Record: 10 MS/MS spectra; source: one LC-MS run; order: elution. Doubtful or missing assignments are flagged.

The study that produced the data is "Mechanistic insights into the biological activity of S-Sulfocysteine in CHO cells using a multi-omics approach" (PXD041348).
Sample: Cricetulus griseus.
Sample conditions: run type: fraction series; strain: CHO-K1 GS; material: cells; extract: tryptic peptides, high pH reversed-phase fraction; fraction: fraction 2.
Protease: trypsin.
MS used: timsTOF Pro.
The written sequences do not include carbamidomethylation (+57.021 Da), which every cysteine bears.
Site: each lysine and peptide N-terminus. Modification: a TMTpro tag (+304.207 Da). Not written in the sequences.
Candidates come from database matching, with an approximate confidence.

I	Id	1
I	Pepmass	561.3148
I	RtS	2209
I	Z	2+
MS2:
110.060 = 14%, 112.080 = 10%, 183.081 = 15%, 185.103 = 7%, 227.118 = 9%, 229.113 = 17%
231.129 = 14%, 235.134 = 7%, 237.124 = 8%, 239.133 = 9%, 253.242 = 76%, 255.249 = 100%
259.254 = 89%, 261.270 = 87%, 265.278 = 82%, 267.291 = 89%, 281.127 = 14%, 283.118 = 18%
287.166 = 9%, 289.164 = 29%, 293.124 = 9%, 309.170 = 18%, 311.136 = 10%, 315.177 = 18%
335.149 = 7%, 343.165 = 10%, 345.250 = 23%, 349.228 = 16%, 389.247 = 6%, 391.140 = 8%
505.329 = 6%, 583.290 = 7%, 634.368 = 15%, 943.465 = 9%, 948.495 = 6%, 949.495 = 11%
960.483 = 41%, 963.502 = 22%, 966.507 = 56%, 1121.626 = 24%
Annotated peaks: 289.164 is y2; 505.329 is b2; 634.368 is b3; 1121.626 is prec
Match: SLEQANR, probability 90%
Precursor error: -1.0 ppm
Share of listed intensity explained: 7%

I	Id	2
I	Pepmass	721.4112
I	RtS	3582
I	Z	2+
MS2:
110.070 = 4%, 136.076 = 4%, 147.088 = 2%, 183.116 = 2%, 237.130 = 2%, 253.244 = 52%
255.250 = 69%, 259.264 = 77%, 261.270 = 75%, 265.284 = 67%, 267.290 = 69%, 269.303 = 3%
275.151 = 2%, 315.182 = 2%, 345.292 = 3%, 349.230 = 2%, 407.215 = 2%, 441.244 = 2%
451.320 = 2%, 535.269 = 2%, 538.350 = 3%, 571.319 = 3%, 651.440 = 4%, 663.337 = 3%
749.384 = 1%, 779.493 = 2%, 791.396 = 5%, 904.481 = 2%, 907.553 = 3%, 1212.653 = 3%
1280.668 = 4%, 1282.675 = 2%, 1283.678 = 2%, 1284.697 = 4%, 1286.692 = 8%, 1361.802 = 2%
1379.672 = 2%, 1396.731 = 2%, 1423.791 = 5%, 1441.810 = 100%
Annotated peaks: 451.320 is y1; 538.350 is y2; 651.440 is y3; 779.493 is y4; 907.553 is y5; 535.269 is b2; 663.337 is b3; 791.396 is b4; 904.481 is b5; 1441.810 is prec
Match: DDQQLSK, probability 90%
Precursor error: +0.6 ppm
Share of listed intensity explained: 21%

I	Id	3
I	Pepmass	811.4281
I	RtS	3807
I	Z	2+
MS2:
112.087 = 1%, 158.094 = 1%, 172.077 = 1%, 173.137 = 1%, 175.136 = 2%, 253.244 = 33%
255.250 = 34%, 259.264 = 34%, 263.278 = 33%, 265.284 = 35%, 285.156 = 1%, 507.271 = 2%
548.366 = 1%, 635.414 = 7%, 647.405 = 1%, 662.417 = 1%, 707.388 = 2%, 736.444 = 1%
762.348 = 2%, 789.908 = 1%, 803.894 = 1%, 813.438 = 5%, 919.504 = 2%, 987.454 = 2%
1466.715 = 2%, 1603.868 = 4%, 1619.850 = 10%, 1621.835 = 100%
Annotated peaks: 635.414 is y3; 736.444 is y4; 507.271 is b2; 987.454 is b6
Match: SDESYTPSK, probability 90%
Precursor error: -4.7 ppm
Share of listed intensity explained: 4%

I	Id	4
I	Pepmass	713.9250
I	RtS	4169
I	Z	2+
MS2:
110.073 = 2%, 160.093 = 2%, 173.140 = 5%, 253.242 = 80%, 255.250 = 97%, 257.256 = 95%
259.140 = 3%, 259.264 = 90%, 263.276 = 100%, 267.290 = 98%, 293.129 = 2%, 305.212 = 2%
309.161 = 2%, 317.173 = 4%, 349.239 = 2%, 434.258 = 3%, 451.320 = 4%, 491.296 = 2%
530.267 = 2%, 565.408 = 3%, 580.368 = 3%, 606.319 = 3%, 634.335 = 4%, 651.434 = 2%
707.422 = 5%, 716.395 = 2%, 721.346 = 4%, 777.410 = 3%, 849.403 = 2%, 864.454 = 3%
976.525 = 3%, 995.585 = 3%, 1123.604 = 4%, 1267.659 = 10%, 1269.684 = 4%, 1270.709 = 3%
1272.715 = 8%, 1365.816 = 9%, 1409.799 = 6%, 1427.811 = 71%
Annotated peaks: 451.320 is y1; 651.434 is y3; 434.258 is b1; 634.335 is b3; 976.525 is b7; 305.212 is cleaved tag
Match: EAEAASIK, probability 45%; or EREGSLK, probability 40%
The evidence is split between these peptides.

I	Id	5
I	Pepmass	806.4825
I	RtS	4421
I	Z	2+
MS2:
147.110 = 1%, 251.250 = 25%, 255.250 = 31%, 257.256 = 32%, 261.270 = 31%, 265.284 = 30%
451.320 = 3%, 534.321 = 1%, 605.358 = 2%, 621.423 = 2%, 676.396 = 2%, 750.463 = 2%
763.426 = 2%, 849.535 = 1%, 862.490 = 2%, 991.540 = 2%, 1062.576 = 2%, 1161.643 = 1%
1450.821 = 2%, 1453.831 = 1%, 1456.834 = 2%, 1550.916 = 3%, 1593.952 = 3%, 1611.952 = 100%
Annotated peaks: 451.320 is y1; 621.423 is y3; 750.463 is y4; 849.535 is y5; 534.321 is b2; 605.358 is b3; 676.396 is b4; 763.426 is b5; 862.490 is b6; 991.540 is b7; 1062.576 is b8; 1161.643 is b9; 1611.952 is prec
Match: TQAASVEAVK, probability 90%
Precursor error: +1.0 ppm
Share of listed intensity explained: 43%

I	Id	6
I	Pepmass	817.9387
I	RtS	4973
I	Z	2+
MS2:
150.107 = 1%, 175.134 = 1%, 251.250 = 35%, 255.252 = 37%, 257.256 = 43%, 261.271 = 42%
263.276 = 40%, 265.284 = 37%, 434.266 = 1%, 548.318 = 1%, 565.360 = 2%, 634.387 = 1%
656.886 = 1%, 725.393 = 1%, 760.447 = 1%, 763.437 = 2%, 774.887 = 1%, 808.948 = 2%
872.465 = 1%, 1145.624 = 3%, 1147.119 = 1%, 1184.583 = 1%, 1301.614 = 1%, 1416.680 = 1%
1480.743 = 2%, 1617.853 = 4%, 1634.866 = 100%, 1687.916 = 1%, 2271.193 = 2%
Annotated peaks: 565.360 is y2; 725.393 is y3; 872.465 is y4; 1184.583 is y7-NH3; 808.948 is prec-H2O++; 1634.866 is prec
Match: EVTEFCNK, probability 90%
Precursor error: -0.1 ppm
Share of listed intensity explained: 29%

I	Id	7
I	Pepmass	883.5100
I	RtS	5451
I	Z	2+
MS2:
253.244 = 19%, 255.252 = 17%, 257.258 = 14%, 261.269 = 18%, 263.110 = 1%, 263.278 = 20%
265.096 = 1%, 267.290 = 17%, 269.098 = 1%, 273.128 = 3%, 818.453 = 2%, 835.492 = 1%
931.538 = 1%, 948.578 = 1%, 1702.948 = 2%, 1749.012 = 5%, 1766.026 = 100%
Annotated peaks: 835.492 is y4; 948.578 is y5; 818.453 is b5; 931.538 is b6; 1766.026 is prec
Match: AEAELLQQQK, probability 60%; or another sequence or form, probability 40%

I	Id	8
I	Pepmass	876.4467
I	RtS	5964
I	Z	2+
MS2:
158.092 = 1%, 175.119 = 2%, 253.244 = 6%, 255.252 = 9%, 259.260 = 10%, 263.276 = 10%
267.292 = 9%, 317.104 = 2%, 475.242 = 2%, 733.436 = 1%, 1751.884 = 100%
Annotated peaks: 175.119 is y1; 475.242 is y3; 733.436 is b4; 158.092 is y1-NH3; 1751.884 is prec
Match: LVTDENVSDNWR, probability 90%
Precursor error: -1.3 ppm
Share of listed intensity explained: 69%

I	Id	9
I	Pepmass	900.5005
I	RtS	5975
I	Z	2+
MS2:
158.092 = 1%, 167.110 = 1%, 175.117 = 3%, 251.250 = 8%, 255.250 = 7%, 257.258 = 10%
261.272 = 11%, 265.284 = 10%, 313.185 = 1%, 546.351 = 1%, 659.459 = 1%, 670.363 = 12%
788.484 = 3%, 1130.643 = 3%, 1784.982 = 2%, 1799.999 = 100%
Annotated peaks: 175.117 is y1; 670.363 is y6; 546.351 is b2; 788.484 is b4; 1130.643 is b8; 158.092 is y1-NH3; 1799.999 is prec
Match: QLLEAGVDPNAVNR, probability 90%
Precursor error: +0.1 ppm
Share of listed intensity explained: 70%

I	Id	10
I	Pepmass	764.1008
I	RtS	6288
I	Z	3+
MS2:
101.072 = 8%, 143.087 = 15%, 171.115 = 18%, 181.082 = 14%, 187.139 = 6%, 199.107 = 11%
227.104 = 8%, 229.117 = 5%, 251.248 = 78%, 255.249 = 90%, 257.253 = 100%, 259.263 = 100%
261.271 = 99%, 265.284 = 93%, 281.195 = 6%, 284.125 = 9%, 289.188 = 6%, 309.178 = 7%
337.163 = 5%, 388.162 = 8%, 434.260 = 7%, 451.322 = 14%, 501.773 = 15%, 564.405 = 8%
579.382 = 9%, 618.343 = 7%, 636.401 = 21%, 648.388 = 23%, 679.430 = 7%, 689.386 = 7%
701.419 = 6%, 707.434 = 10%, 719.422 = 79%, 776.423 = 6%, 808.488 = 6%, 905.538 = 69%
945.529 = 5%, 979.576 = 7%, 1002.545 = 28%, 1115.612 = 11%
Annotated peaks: 451.322 is y1; 579.382 is y2; 636.401 is y3; 707.434 is y4; 808.488 is y5; 905.538 is y6; 434.260 is b1; 648.388 is b3; 719.422 is b4; 945.529 is b6; 1002.545 is b7; 1115.612 is b8; 701.419 is b4-H2O; 284.125 is int(PEG); 101.072 is Q immonium
Match: ELTAPEGLAAGAPTAGQK, probability 99%
Precursor error: -0.9 ppm
Share of listed intensity explained: 30%